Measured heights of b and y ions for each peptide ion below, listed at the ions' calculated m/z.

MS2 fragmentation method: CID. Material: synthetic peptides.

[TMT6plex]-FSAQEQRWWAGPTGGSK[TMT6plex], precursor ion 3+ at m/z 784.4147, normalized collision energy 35
376.276 / 38 y(1)
377.239 / 22 b(1)
388.229 / 13 y(6)++
416.740 / 18 y(7)++
452.258 / 4 y(8)++
463.308 / 9 y(2)
464.271 / 22 b(2)
520.329 / 18 y(3)
535.308 / 16 b(3)
538.788 / 29 b(7)++
545.298 / 9 y(9)++
577.351 / 47 y(4)
631.828 / 20 b(8)++
638.338 / 9 y(10)++
663.366 / 31 b(4)
678.398 / 20 y(5)
716.388 / 18 y(11)++
724.867 / 60 b(9)++
760.386 / 51 b(10)++
788.897 / 2 b(11)++
792.409 / 71 b(5)
832.473 / 87 y(7)
844.939 / 24 y(13)++
887.947 / 24 b(13)++
903.510 / 53 y(8)
908.968 / 13 y(14)++
916.458 / 13 b(14)++
920.468 / 18 b(6)
944.968 / 33 b(15)++
988.484 / 100 b(16)++
1076.569 / 11 b(7)
1089.589 / 47 y(9)
1262.648 / 7 b(8)
1275.668 / 16 y(10)
1431.769 / 4 y(11)
1448.727 / 9 b(9)
1519.764 / 11 b(10)
1559.828 / 4 y(12)
1576.786 / 9 b(11)

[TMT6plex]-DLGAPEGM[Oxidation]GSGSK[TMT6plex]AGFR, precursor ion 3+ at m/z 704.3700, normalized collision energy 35
586.340 / 2 b(4)
650.337 / 4 y(11)++
683.393 / 100 b(5)
812.435 / 2 b(6)

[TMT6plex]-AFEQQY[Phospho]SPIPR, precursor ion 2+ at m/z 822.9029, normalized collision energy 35
272.172 / 49 y(2)
301.207 / 17 b(1)
448.276 / 16 b(2)
482.309 / 13 y(4)
569.341 / 11 y(5)
577.318 / 31 b(3)
705.377 / 15 b(4)
812.370 / 5 y(6)
833.435 / 11 b(5)
940.429 / 4 y(7)
1076.465 / 12 b(6)
1163.497 / 12 b(7)
1197.530 / 4 y(9)
1260.550 / 3 b(8)
1344.598 / 18 y(10)
1373.634 / 100 b(9)
1470.687 / 5 b(10)

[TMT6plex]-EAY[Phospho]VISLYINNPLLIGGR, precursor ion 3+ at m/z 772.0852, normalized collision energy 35
232.140 / 3 y(2)
258.169 / 4 y(5)++
289.162 / 37 y(3)
314.711 / 5 y(6)++
359.213 / 6 b(1)
363.237 / 3 y(7)++
402.246 / 28 y(4)
420.259 / 3 y(8)++
430.250 / 8 b(2)
477.280 / 19 y(9)++
515.330 / 28 y(5)
533.822 / 39 y(10)++
615.354 / 38 y(11)++
628.414 / 28 y(6)
671.896 / 49 y(12)++
673.280 / 75 b(3)
715.412 / 100 y(13)++
725.467 / 86 y(7)
771.954 / 1 y(14)++
821.488 / 15 y(15)++
839.510 / 30 y(8)
885.432 / 30 b(5)
953.553 / 48 y(9)
972.464 / 18 b(6)
978.521 / 8 y(17)++
1066.637 / 24 y(10)
1085.548 / 29 b(7)
1229.700 / 10 y(11)
1248.611 / 15 b(8)
1342.784 / 3 y(12)
1361.696 / 6 b(9)
1429.816 / 1 y(13)
1475.739 / 3 b(10)
1589.781 / 5 b(11)

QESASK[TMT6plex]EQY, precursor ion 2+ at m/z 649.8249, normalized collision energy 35
258.108 / 28 b(2)
310.140 / 38 y(2)
345.140 / 9 b(3)
398.724 / 34 y(4)++
416.178 / 7 b(4)
430.737 / 20 b(6)++
439.182 / 16 y(3)
442.240 / 7 y(5)++
477.758 / 36 y(6)++
495.259 / 20 b(7)++
503.210 / 15 b(5)
521.274 / 32 y(7)++
559.288 / 100 b(8)++
585.796 / 11 y(8)++
796.440 / 44 y(4)
860.468 / 34 b(6)
883.472 / 66 y(5)
954.509 / 26 y(6)
989.510 / 31 b(7)
1041.541 / 56 y(7)
1117.569 / 5 b(8)
1170.584 / 1 y(8)

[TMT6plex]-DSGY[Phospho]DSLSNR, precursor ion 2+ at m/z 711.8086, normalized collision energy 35
289.162 / 4 y(2)
345.197 / 32 b(1)
346.172 / 6 y(6)++
376.194 / 13 y(3)
432.229 / 6 b(2)
489.278 / 8 y(4)
539.714 / 2 y(9)++
576.310 / 100 y(5)
691.337 / 3 y(6)
732.280 / 4 b(4)
847.307 / 90 b(5)
934.367 / 5 y(7)
991.388 / 6 y(8)
1047.423 / 7 b(7)
1078.420 / 26 y(9)
1134.455 / 2 b(8)
1248.498 / 8 b(9)

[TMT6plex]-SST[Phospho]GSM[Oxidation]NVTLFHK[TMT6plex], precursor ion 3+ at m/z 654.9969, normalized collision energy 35
257.171 / 21 y(2)++
317.202 / 9 b(1)
330.705 / 15 y(3)++
376.276 / 70 y(1)
387.247 / 15 y(4)++
404.234 / 4 b(2)
437.771 / 35 y(5)++
487.305 / 75 y(6)++
513.335 / 100 y(2)
544.327 / 13 y(7)++
585.248 / 20 b(3)
617.844 / 8 y(8)++
642.270 / 8 b(4)
660.403 / 44 y(3)
661.360 / 16 y(9)++
689.871 / 69 y(10)++
729.302 / 9 b(5)
773.487 / 19 y(4)
780.378 / 11 y(11)++
794.357 / 14 b(12)++
823.894 / 3 y(12)++
874.535 / 44 y(5)
876.337 / 12 b(6)
973.603 / 6 y(6)
990.380 / 9 b(7)
1087.646 / 2 y(7)
1089.448 / 10 b(8)
1190.496 / 2 b(9)
1303.580 / 3 b(10)
1450.649 / 5 b(11)

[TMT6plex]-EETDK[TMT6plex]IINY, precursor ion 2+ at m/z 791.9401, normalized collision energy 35
359.213 / 6 b(1)
488.255 / 9 b(2)
531.298 / 24 b(5)++
587.840 / 42 b(6)++
589.303 / 2 b(3)
644.382 / 78 b(7)++
701.403 / 100 b(8)++
704.330 / 58 b(4)
879.550 / 44 y(5)
994.577 / 3 y(6)
1061.588 / 2 b(5)
1095.625 / 9 y(7)
1174.672 / 3 b(6)
1224.667 / 6 y(8)
1287.756 / 2 b(7)

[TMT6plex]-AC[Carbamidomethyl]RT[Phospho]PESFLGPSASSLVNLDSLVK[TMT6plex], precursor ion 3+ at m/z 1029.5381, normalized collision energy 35
301.207 / 1 b(1)
376.276 / 39 y(1)
399.680 / 5 b(4)++
448.207 / 1 b(5)++
461.238 / 5 b(2)
475.344 / 27 y(2)
509.311 / 1 y(7)++
512.728 / 7 b(6)++
556.244 / 6 b(7)++
558.845 / 3 y(8)++
588.428 / 13 y(3)
615.387 / 4 y(9)++
617.339 / 7 b(3)
629.778 / 4 b(8)++
658.903 / 5 y(10)++
675.460 / 69 y(4)
686.320 / 27 b(9)++
702.419 / 8 y(11)++
714.831 / 23 b(10)++
763.357 / 9 b(11)++
781.454 / 3 y(13)++
790.487 / 57 y(5)
798.353 / 13 b(4)
806.873 / 5 b(12)++
829.980 / 15 y(14)++
842.392 / 18 b(13)++
858.491 / 19 y(15)++
885.908 / 13 b(14)++
895.406 / 13 b(5)
903.571 / 40 y(6)
915.033 / 16 y(16)++
929.424 / 8 b(15)++
985.966 / 39 b(16)++
988.567 / 23 y(17)++
1017.614 / 60 y(7)
1032.083 / 2 y(18)++
1035.500 / 6 b(17)++
1092.521 / 28 b(18)++
1096.604 / 11 y(19)++
1111.480 / 5 b(7)
1116.683 / 45 y(8)
1145.131 / 100 y(20)++
1149.064 / 28 b(19)++
1206.577 / 59 b(20)++
1229.767 / 17 y(9)
1235.638 / 4 y(21)++
1250.093 / 7 b(21)++
1258.549 / 7 b(8)
1306.635 / 19 b(22)++
1313.688 / 7 y(22)++
1316.799 / 21 y(10)
1356.169 / 52 b(23)++
1371.633 / 25 b(9)
1393.703 / 6 y(23)++
1403.831 / 24 y(11)
1428.654 / 16 b(10)
1474.868 / 9 y(12)
1561.900 / 1 y(13)
1658.953 / 14 y(14)
1683.776 / 5 b(13)
1715.974 / 16 y(15)
1770.808 / 2 b(14)
1829.058 / 5 y(16)
1976.127 / 3 y(17)

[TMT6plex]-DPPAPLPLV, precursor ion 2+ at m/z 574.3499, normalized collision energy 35
231.170 / 1 y(2)
328.223 / 62 y(3)
345.197 / 3 b(1)
538.360 / 30 y(5)
539.303 / 8 b(3)
609.397 / 1 y(6)
610.340 / 35 b(4)
803.503 / 2 y(8)
820.477 / 100 b(6)

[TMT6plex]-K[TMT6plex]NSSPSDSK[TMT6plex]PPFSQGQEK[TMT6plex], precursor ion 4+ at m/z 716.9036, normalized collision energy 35
294.218 / 1 b(1)++
351.239 / 3 b(2)++
376.276 / 10 y(1)
394.755 / 8 b(3)++
409.732 / 3 y(5)++
438.271 / 20 b(4)++
505.318 / 8 y(2)
530.314 / 4 b(6)++
540.317 / 24 b(9)+++
572.668 / 7 b(10)+++
575.309 / 1 y(8)++
587.428 / 44 b(1)
605.019 / 1 b(11)+++
623.835 / 37 y(9)++
631.343 / 4 b(8)++
633.377 / 4 y(3)
654.042 / 27 b(12)+++
664.026 / 7 y(14)+++
683.052 / 10 b(13)+++
690.398 / 19 y(4)
701.471 / 4 b(2)
725.739 / 4 b(14)+++
744.746 / 11 b(15)+++
760.062 / 1 y(17)+++
787.432 / 11 b(16)+++
788.503 / 2 b(3)
802.464 / 6 y(10)++
809.972 / 19 b(9)++
818.457 / 4 y(5)
830.446 / 8 b(17)+++
845.980 / 26 y(11)++
858.498 / 2 b(10)++
875.535 / 7 b(4)
903.494 / 100 y(12)++
905.489 / 14 y(6)
907.025 / 4 b(11)++
947.010 / 4 y(13)++
980.559 / 3 b(12)++
995.536 / 33 y(14)++
1024.075 / 2 b(13)++
1039.052 / 5 y(15)++
1052.557 / 2 y(7)
1082.568 / 2 y(16)++
1088.104 / 3 b(14)++
1116.615 / 2 b(15)++
1139.589 / 2 y(17)++
1149.610 / 3 y(8)
1174.647 / 5 b(7)
1245.166 / 1 b(17)++
1246.663 / 15 y(9)
1261.679 / 1 b(8)